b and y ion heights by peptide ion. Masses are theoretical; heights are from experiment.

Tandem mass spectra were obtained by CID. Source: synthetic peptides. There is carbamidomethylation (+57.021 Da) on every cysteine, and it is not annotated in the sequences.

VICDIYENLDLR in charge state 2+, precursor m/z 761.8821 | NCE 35
> 213.16 1 = b2
> 288.20 25 = y2
> 373.19 8 = b3
> 380.20 1 = y6²⁺
> 403.23 17 = y3
> 488.22 22 = b4
> 516.31 9 = y4
> 518.28 1 = y8²⁺
> 575.79 1 = y9²⁺
> 601.30 32 = b5
> 630.36 30 = y5
> 655.81 83 = y10²⁺
> 712.35 7 = y11²⁺
> 759.40 1 = y6
> 764.36 1 = b6
> 893.41 13 = b7
> 922.46 100 = y7
> 1007.45 5 = b8
> 1035.55 15 = y8
> 1120.53 15 = b9
> 1150.57 25 = y9
> 1235.56 12 = b10
> 1310.60 27 = y10
> 1348.65 8 = b11
> 1423.69 1 = y11

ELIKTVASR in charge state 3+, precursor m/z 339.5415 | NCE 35
> 131.58 1 = y2²⁺
> 167.10 6 = y3²⁺
> 175.12 2 = y1
> 216.63 1 = y4²⁺
> 242.66 1 = b4²⁺
> 243.13 1 = b2
> 262.15 6 = y2
> 267.16 2 = y5²⁺
> 293.18 1 = b5²⁺
> 331.20 17 = y6²⁺
> 333.19 100 = y3
> 342.72 1 = b6²⁺
> 356.22 1 = b3
> 378.24 1 = b7²⁺
> 387.75 6 = y7²⁺
> 421.75 1 = b8²⁺
> 432.26 1 = y4
> 444.29 1 = y8²⁺
> 484.31 1 = b4
> 533.30 1 = y5
> 585.36 1 = b5
> 684.43 1 = b6
> 774.48 1 = y7

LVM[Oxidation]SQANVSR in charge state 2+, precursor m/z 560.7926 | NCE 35
> 175.12 3 = y1
> 213.16 9 = b2
> 262.15 22 = y2
> 337.68 1 = y6²⁺
> 360.20 25 = b3
> 361.22 14 = y3
> 381.20 1 = y7²⁺
> 447.23 5 = b4
> 454.72 100 = y8²⁺
> 475.26 23 = y4
> 504.25 14 = y9²⁺
> 546.30 54 = y5
> 575.29 14 = b5
> 646.32 11 = b6
> 674.36 15 = y6
> 760.37 6 = b7
> 761.39 61 = y7
> 859.43 18 = b8
> 908.43 54 = y8
> 946.47 5 = b9
> 1007.49 1 = y9

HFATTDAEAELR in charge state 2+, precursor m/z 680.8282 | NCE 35
> 285.13 40 = b2
> 288.20 37 = y2
> 337.15 1 = b6²⁺
> 344.68 1 = y6²⁺
> 356.17 4 = b3
> 372.67 1 = b7²⁺
> 402.20 1 = y7²⁺
> 417.25 1 = y3
> 437.19 1 = b8²⁺
> 457.22 3 = b4
> 472.71 1 = b9²⁺
> 488.28 9 = y4
> 503.25 1 = y9²⁺
> 537.23 1 = b10²⁺
> 538.76 1 = y10²⁺
> 558.27 2 = b5
> 593.77 1 = b11²⁺
> 612.30 3 = y11²⁺
> 617.33 4 = y5
> 673.29 4 = b6
> 688.36 19 = y6
> 744.33 2 = b7
> 803.39 11 = y7
> 873.37 6 = b8
> 904.44 17 = y8
> 944.41 2 = b9
> 1005.48 35 = y9
> 1073.45 62 = b10
> 1076.52 100 = y10
> 1186.54 3 = b11
> 1223.59 26 = y11

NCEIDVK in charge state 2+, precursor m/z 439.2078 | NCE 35
> 147.11 11 = y1
> 246.18 41 = y2
> 275.08 54 = b2
> 302.17 1 = y5²⁺
> 361.21 31 = y3
> 382.19 34 = y6²⁺
> 404.12 22 = b3
> 474.29 37 = y4
> 517.21 14 = b4
> 603.33 100 = y5
> 632.23 38 = b5
> 731.30 19 = b6
> 763.37 8 = y6

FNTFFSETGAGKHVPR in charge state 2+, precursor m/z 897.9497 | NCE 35
> 262.12 4 = b2
> 272.17 27 = y2
> 363.17 8 = b3
> 371.24 23 = y3
> 411.24 1 = y8²⁺
> 461.76 3 = y9²⁺
> 508.30 62 = y4
> 510.23 5 = b4
> 526.29 2 = y10²⁺
> 569.80 8 = y11²⁺
> 636.39 15 = y5
> 643.34 21 = y12²⁺
> 644.30 3 = b12²⁺
> 657.30 4 = b5
> 693.42 54 = y6
> 712.83 2 = b13²⁺
> 716.87 43 = y13²⁺
> 744.34 2 = b6
> 762.37 2 = b14²⁺
> 764.45 25 = y7
> 767.39 61 = y14²⁺
> 821.47 68 = y8
> 824.42 19 = y15²⁺
> 873.38 4 = b7
> 922.52 84 = y9
> 974.43 5 = b8
> 1031.45 3 = b9
> 1051.56 34 = y10
> 1102.48 8 = b10
> 1138.60 100 = y11
> 1159.51 6 = b11
> 1285.66 62 = y12
> 1287.60 10 = b12
> 1424.66 2 = b13
> 1432.73 11 = y13
> 1523.73 75 = b14
> 1533.78 4 = y14
> 1620.78 3 = b15

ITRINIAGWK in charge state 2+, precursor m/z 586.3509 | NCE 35
> 215.14 2 = b2
> 333.19 16 = y2
> 344.69 2 = y6²⁺
> 356.23 1 = b6²⁺
> 371.24 9 = b3
> 390.21 31 = y3
> 401.23 1 = y7²⁺
> 420.26 1 = b8²⁺
> 461.25 28 = y4
> 479.29 5 = y8²⁺
> 484.32 4 = b4
> 513.30 6 = b9²⁺
> 529.81 11 = y9²⁺
> 574.33 9 = y5
> 598.37 12 = b5
> 688.38 9 = y6
> 711.45 28 = b6
> 782.49 70 = b7
> 801.46 15 = y7
> 839.51 100 = b8
> 957.56 3 = y8
> 1025.59 77 = b9
> 1058.61 2 = y9

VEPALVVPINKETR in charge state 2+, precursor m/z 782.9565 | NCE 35
> 229.12 1 = b2
> 276.17 4 = y2
> 326.17 1 = b3
> 397.21 2 = b4
> 405.21 1 = y3
> 429.25 1 = y7²⁺
> 478.78 1 = y8²⁺
> 510.29 5 = b5
> 528.31 1 = y9²⁺
> 533.30 1 = y4
> 584.86 3 = y10²⁺
> 609.36 10 = b6
> 620.37 1 = y11²⁺
> 647.35 1 = y5
> 668.90 100 = y12²⁺
> 708.43 8 = b7
> 733.42 4 = y13²⁺
> 760.43 1 = y6
> 805.48 1 = b8
> 857.48 47 = y7
> 918.57 1 = b9
> 956.55 29 = y8
> 1032.61 1 = b10
> 1055.62 21 = y9
> 1160.70 1 = b11
> 1168.70 5 = y10
> 1239.74 1 = y11
> 1289.75 5 = b12
> 1336.79 3 = y12
> 1390.79 1 = b13